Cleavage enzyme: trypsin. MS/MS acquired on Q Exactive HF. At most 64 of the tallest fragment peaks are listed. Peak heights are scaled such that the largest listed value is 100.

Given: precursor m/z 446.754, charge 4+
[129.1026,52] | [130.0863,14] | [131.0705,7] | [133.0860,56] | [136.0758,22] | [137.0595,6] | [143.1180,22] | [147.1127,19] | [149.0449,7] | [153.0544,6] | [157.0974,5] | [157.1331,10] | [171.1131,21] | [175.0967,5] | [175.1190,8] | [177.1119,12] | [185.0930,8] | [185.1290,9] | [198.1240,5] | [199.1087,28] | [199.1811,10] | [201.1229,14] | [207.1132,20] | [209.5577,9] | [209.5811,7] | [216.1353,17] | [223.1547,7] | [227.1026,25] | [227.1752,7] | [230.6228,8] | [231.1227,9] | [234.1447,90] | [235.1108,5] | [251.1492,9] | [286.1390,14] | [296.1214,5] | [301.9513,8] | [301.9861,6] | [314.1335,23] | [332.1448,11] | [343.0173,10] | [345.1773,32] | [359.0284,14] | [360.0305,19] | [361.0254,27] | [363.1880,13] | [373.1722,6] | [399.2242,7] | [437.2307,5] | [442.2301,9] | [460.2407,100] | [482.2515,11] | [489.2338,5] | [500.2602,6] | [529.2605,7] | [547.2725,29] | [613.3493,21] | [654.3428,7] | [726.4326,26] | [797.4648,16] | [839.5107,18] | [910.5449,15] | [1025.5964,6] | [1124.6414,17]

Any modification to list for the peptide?
None.

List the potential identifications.
AYKHILIAVDLSPESK
P(correct): 99%
Could also be: none

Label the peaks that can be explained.
129.1026 (y1-H2O) | 130.0863 (y1-NH3) | 136.0758 (imm. Y) | 143.1180 (internal AV-CO) | 147.1127 (y1) | 157.0974 (internal SP-CO) | 157.1331 (internal IA-CO) | 171.1131 (internal AV) | 185.0930 (internal SP) | 185.1290 (internal IA) | 199.1087 (internal PE-CO) | 199.1811 (internal IL-CO) | 201.1229 (internal LS) | 207.1132 (a2) | 216.1353 (y2-H2O) | 223.1547 (internal HI-CO) | 227.1026 (internal PE) | 227.1752 (internal IL) | 230.6228 (y4(2+)) | 234.1447 (y2) | 235.1108 (b2) | 251.1492 (internal HI) | 286.1390 (internal AVD) | 296.1214 (internal SPE-H2O) | 314.1335 (internal SPE) | 345.1773 (y3-H2O) | 363.1880 (y3) | 399.2242 (internal IAVD) | 442.2301 (y4-H2O) | 460.2407 (y4) | 482.2515 (b4-H2O) | 500.2602 (b4) | 529.2605 (y5-H2O) | 547.2725 (y5) | 613.3493 (b5) | 726.4326 (b6) | 839.5107 (b7) | 910.5449 (b8) | 1124.6414 (b10)

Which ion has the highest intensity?
What appears at m/z 460.2407 is y4, namely the last 4 residues (PESK), charge 1+.